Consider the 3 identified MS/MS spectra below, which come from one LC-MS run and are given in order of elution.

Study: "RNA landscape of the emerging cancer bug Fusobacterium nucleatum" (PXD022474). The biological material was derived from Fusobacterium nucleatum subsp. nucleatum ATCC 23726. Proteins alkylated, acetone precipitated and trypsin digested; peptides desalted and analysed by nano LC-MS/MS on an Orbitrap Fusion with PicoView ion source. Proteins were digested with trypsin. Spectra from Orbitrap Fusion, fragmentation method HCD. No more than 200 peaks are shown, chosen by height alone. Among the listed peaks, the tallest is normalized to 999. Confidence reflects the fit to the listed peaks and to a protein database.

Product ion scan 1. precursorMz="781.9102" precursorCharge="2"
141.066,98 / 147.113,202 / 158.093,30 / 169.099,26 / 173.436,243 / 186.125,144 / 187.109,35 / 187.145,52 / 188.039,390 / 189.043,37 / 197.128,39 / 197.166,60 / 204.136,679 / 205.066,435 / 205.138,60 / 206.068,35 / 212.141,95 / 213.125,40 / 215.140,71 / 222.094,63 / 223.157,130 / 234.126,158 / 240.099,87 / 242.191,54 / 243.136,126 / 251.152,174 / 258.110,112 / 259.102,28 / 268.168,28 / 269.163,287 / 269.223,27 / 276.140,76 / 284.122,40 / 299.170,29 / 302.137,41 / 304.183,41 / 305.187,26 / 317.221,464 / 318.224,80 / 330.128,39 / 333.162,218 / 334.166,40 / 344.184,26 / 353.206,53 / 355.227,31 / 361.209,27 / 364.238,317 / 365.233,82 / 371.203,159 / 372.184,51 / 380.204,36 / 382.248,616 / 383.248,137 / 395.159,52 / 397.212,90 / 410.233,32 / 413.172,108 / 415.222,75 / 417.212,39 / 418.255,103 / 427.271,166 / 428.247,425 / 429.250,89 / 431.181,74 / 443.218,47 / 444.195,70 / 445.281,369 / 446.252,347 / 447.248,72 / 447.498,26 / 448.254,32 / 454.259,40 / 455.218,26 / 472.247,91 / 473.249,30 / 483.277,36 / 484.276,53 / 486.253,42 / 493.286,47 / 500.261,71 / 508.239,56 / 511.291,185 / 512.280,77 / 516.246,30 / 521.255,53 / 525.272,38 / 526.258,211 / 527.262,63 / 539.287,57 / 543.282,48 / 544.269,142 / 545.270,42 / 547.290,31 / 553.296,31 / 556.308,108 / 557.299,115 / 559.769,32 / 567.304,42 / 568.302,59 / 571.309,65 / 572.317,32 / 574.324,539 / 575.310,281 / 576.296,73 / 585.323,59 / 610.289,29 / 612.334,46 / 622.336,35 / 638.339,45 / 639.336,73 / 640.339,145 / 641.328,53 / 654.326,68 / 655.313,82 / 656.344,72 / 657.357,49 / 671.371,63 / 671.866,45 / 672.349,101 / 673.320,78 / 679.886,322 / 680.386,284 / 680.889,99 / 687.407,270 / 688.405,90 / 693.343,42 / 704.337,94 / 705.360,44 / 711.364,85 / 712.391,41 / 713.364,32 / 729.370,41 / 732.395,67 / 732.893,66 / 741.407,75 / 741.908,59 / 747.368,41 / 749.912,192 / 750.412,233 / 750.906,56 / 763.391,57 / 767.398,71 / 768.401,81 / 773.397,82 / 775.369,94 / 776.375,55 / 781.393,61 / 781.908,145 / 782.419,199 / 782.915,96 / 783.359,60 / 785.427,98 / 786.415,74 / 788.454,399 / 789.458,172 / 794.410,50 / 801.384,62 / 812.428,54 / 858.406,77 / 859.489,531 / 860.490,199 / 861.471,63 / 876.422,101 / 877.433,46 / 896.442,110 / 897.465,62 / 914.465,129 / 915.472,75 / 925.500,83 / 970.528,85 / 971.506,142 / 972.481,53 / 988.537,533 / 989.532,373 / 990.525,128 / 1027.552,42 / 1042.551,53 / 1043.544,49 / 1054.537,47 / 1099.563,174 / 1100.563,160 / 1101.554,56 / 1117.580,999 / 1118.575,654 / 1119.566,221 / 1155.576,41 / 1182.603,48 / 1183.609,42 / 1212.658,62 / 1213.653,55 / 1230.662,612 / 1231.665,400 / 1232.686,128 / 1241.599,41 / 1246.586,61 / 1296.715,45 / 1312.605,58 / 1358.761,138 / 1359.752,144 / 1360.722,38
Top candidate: GM[+15.9949]KLEEATIEQLGK
Confidence: 99%
Next best: none found
Molecular formula: C66H115N17O24S; Error: +2.4 ppm; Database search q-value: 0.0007
Labelled peaks: 147.113 [y1+] | 204.136 [y2+] | 317.221 [y3+] | 445.281 [y4+] | 574.324 [y5+] | 687.407 [y6+] | 788.454 [y7+] | 859.489 [y8+] | 988.537 [y9+] | 1117.580 [y10+] | 1230.662 [y11+] | 1358.761 [y12+] | 679.886 [y12++] | 205.066 [b2+] | 333.162 [b3+] | 446.252 [b4+] | 704.337 [b6+] | 775.369 [b7+] | 876.422 [b8+] | 559.769 [b10++] | 1246.586 [b11+] | 186.125 [y2-H2O+] | 187.109 [y2-NH3+] | 427.271 [y4-H2O+] | 428.247 [y4-NH3+] | 556.308 [y5-H2O+] | 557.299 [y5-NH3+] | 970.528 [y9-H2O+] | 971.506 [y9-NH3+] | 1099.563 [y10-H2O+] | 1212.658 [y11-H2O+] | 671.371 [y12-NH3++] | 141.066 [b2-CH4SO+] | 269.163 [b3-CH4SO+] | 382.248 [b4-CH4SO+] | 511.291 [b5-CH4SO+] | 640.339 [b6-CH4SO+] | 858.406 [b8-H2O+] | 925.500 [b9-CH4SO+] | 972.481 [b9-NH3+] | 486.253 [b9-H2O++] | 1182.603 [b11-CH4SO+] | 749.912 [prec-CH4SO++] | 773.397 [prec-NH3++] | 781.908 [prec++] | 187.145 [TI-CO internal] | 197.128 [TI-H2O internal] | 215.140 [TI internal] | 240.099 [EQ-H2O internal] | 243.136 [LE internal] | 258.110 [EQ internal] | 276.140 [M[+15.9949]K internal] | 302.137 [EAT internal] | 344.184 [TIE internal] | 415.222 [EATI internal] | 431.181 [EEAT internal] | 443.218 [LEEA internal] | 484.276 [IEQL internal] | 205.138 [y2+ isotope] | 206.068 [b2+ isotope] | 318.224 [y3+ isotope] | 334.166 [b3+ isotope] | 383.248 [b4-CH4SO+ isotope] | 429.250 [y4-NH3+ isotope] | 671.866 [y12-NH3++ isotope] | 680.386 [y12++ isotope] | 680.889 [y12++ 2nd isotope] | 688.405 [y6+ isotope] | 750.412 [prec-CH4SO++ isotope] | 776.375 [b7+ isotope] | 789.458 [y7+ isotope] | 860.490 [y8+ isotope] | 989.532 [y9+ isotope] | 1100.563 [y10-H2O+ isotope] | 1118.575 [y10+ isotope] | 1183.609 [b11-CH4SO+ isotope] | 1213.653 [y11-H2O+ isotope] | 1231.665 [y11+ isotope] | 1359.752 [y12+ isotope]

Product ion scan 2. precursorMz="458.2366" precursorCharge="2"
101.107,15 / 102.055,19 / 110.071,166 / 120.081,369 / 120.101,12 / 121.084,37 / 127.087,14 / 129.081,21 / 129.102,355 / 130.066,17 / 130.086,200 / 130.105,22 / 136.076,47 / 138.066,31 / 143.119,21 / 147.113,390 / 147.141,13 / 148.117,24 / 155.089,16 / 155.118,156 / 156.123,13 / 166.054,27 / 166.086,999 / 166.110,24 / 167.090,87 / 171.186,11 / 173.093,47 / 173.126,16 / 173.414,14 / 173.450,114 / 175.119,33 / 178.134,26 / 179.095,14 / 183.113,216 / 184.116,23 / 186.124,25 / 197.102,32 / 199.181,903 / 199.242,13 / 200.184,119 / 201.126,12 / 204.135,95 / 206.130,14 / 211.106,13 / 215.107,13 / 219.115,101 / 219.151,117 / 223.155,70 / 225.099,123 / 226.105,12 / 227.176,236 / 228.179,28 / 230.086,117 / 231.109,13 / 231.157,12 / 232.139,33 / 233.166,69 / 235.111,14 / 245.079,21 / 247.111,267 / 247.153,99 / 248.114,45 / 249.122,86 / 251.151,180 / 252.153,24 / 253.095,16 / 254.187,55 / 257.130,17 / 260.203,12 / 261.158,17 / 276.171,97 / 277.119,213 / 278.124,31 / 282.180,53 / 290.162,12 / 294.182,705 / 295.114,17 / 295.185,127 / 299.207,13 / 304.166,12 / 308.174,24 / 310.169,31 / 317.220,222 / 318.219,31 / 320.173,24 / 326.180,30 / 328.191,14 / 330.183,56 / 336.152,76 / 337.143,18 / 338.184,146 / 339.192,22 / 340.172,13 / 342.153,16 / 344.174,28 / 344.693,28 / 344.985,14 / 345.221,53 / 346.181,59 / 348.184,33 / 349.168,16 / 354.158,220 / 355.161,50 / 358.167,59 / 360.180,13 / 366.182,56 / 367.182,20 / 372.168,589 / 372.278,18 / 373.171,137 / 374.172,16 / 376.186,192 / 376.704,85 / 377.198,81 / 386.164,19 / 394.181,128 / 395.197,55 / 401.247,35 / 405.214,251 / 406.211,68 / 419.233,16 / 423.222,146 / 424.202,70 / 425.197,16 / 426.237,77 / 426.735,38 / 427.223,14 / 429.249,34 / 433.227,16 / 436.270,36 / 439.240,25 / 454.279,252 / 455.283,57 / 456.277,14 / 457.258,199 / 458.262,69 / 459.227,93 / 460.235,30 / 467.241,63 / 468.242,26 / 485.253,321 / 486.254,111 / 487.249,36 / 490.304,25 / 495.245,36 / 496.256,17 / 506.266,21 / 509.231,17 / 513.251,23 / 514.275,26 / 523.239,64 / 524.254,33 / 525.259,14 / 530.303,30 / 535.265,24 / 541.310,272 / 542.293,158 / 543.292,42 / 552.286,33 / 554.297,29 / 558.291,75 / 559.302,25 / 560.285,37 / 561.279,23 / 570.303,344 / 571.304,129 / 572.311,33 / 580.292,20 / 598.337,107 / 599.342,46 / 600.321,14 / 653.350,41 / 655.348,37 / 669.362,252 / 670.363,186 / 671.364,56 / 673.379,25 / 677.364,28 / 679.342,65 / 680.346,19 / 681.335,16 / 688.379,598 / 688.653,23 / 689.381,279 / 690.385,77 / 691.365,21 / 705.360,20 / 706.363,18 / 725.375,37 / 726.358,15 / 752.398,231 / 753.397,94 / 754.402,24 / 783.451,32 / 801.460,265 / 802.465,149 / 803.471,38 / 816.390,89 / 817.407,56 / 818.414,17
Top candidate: VM[+15.9949]VFEFK
Confidence: 99%
Next best: none found
Molecular formula: C44H66N8O11S; Error: +1.6 ppm; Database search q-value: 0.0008
Labelled peaks: 147.113 [y1+] | 294.182 [y2+] | 423.222 [y3+] | 669.362 [y5+] | 816.390 [y6+] | 247.111 [b2+] | 346.181 [b3+] | 129.102 [y1-H2O+] | 130.086 [y1-NH3+] | 276.171 [y2-H2O+] | 405.214 [y3-H2O+] | 552.286 [y4-H2O+] | 326.180 [y5-H2O++] | 752.398 [y6-CH4SO+] | 183.113 [b2-CH4SO+] | 282.180 [b3-CH4SO+] | 429.249 [b4-CH4SO+] | 558.291 [b5-CH4SO+] | 705.360 [b6-CH4SO+] | 219.115 [a2+] | 426.237 [prec-CH4SO++] | 376.186 [VFE internal] | 394.181 [M[+15.9949]VF internal] | 101.107 [K immonium] | 102.055 [E immonium] | 120.081 [F immonium] | 121.084 [F immonium isotope] | 130.105 [y1-H2O+ isotope] | 148.117 [y1+ isotope] | 184.116 [b2-CH4SO+ isotope] | 248.114 [b2+ isotope] | 295.185 [y2+ isotope] | 426.735 [prec-CH4SO++ isotope] | 670.363 [y5+ isotope] | 671.364 [y5+ 2nd isotope] | 753.397 [y6-CH4SO+ isotope] | 754.402 [y6-CH4SO+ 2nd isotope]

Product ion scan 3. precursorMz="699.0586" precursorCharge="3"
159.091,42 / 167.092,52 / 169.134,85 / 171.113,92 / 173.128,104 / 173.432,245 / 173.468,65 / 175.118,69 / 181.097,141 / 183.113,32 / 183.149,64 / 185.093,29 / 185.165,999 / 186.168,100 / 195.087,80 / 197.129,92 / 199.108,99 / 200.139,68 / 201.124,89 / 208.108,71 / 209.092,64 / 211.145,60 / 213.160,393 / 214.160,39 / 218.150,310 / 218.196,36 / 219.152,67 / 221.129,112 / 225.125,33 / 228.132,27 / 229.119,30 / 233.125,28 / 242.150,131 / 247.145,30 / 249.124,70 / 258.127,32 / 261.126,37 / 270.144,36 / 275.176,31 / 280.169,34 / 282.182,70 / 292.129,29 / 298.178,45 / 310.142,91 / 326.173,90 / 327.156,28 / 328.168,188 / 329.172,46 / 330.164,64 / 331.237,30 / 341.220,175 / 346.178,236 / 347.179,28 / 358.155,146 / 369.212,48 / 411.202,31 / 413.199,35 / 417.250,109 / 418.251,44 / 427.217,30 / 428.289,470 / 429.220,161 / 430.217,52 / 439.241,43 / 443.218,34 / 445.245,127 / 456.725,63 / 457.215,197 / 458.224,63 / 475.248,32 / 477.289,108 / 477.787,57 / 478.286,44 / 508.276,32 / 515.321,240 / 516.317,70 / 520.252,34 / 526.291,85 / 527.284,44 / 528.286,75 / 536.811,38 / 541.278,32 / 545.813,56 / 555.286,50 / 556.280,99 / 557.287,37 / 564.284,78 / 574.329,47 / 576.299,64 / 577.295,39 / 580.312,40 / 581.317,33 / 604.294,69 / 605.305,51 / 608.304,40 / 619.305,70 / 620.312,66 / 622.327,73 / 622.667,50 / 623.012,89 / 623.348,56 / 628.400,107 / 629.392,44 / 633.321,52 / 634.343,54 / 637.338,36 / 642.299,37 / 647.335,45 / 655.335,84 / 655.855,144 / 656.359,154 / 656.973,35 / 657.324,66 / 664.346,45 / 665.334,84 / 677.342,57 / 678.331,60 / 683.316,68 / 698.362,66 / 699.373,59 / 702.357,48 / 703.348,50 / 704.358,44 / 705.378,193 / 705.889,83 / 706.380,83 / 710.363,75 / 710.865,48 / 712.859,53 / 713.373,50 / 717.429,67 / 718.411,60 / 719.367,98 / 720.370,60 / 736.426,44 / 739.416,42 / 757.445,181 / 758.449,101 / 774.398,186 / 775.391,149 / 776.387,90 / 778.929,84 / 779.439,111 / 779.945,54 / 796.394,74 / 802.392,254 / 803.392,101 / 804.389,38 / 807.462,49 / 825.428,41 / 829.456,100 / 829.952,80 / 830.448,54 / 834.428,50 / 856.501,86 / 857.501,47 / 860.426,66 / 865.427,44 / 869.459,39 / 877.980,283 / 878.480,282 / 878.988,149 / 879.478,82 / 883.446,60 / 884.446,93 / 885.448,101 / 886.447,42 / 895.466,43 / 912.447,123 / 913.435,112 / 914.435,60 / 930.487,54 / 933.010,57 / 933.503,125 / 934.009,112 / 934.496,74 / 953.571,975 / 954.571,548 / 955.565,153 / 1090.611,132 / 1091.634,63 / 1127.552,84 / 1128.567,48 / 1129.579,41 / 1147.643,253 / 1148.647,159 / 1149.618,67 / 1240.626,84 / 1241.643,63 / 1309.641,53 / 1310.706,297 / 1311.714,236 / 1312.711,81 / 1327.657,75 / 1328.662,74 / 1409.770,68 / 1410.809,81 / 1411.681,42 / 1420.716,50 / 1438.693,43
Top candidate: VIQPTFVYGHPVEISPLAK
Confidence: 99%
Next best: none found
Molecular formula: C100H155N23O26; Error: +1.2 ppm; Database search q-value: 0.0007
Labelled peaks: 218.150 [y2+] | 331.237 [y3+] | 428.289 [y4+] | 515.321 [y5+] | 628.400 [y6+] | 757.445 [y7+] | 856.501 [y8+] | 953.571 [y9+] | 477.289 [y9++] | 1090.611 [y10+] | 545.813 [y10++] | 1147.643 [y11+] | 574.329 [y11++] | 1310.706 [y12+] | 655.855 [y12++] | 1409.770 [y13+] | 778.929 [y14++] | 829.456 [y15++] | 877.980 [y16++] | 213.160 [b2+] | 341.220 [b3+] | 834.428 [b15++] | 200.139 [y2-H2O+] | 201.124 [y2-NH3+] | 536.811 [y10-H2O++] | 647.335 [y12-NH3++] | 869.459 [y16-NH3++] | 933.010 [y17-H2O++] | 933.503 [y17-NH3++] | 825.428 [b15-H2O++] | 185.165 [a2+] | 167.092 [GH-CO internal] | 169.134 [PV-CO internal] | 171.113 [PT-CO internal] | 181.097 [PT-H2O internal] | 183.149 [PL-CO internal] | 185.093 [SP internal] | 195.087 [GH internal] | 197.129 [PV internal] | 199.108 [PT internal] | 211.145 [PL internal] | 221.129 [TF-CO internal] | 229.119 [VE internal] | 242.150 [IQ internal] | 247.145 [FV internal] | 249.124 [TF internal] | 280.169 [ISP-H2O internal] | 282.182 [PLA internal] | 298.178 [ISP internal] | 326.173 [PVE internal] | 328.168 [PTF-H2O internal] | 330.164 [EIS internal] | 346.178 [PTF internal] | 369.212 [SPLA internal] | 427.217 [EISP internal] | 445.245 [PTFV internal] | 526.291 [PVEIS internal] | 665.334 [PTFVYG internal] | 186.168 [a2+ isotope] | 219.152 [y2+ isotope] | 329.172 [PTF-H2O internal isotope] | 347.179 [PTF internal isotope] | 477.787 [y9++ isotope] | 478.286 [y9++ 2nd isotope] | 656.359 [y12++ isotope] | 758.449 [y7+ isotope] | 829.952 [y15++ isotope] | 830.448 [y15++ 2nd isotope] | 857.501 [y8+ isotope] | 878.480 [y16++ isotope] | 878.988 [y16++ 2nd isotope] | 934.009 [y17-NH3++ isotope] | 954.571 [y9+ isotope] | 1148.647 [y11+ isotope] | 1311.714 [y12+ isotope] | 1312.711 [y12+ 2nd isotope]